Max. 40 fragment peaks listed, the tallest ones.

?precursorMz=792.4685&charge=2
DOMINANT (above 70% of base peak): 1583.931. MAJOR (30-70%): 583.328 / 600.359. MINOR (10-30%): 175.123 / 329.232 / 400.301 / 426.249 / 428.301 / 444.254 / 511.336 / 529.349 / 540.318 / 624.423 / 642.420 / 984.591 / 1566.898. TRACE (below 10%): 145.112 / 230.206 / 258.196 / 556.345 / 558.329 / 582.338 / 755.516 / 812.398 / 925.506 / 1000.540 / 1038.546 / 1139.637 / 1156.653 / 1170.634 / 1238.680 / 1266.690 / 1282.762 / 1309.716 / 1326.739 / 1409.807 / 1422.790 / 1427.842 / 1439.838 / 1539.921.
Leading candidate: (itraq4)-IAVTLLNDPATRR (near certain, 99%)
Calculated mass: 1582.9277 Da | Error: -3.3 ppm | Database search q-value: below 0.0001 | Observed mass: 1582.922 Da | Residues the ladder does not order: N7-D8, P9-R12
Explained peaks:
- y5, 600.359
- y10, 1156.653
- y12, 1326.739
- b1, 258.196
- b2, 329.232
- b3, 428.301
- b4, 529.349
- b5, 642.420
- b6, 755.516
- b8, 984.591
- b12, 1409.807
- y5-H2O, 582.338
- y5-NH3, 583.328
- y7-NH3, 812.398
- y10-NH3, 1139.637
- y11-NH3, 1238.680
- y12-NH3, 1309.716
- b4-H2O, 511.336
- b5-H2O, 624.423
- a3, 400.301
- int PATR, 426.249

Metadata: The sample derives from Acidithiobacillus ferrooxidans ATCC 53993. Conditions of this sample: strain: ATCC 53993; material: cells; itraq mix: control (114), adapted to 100 mM CdSO4 (115), 60 min shock in 75 mM CdSO4 (116). The digest was prepared with trypsin. For these measurements the instrument was TripleTOF 5600.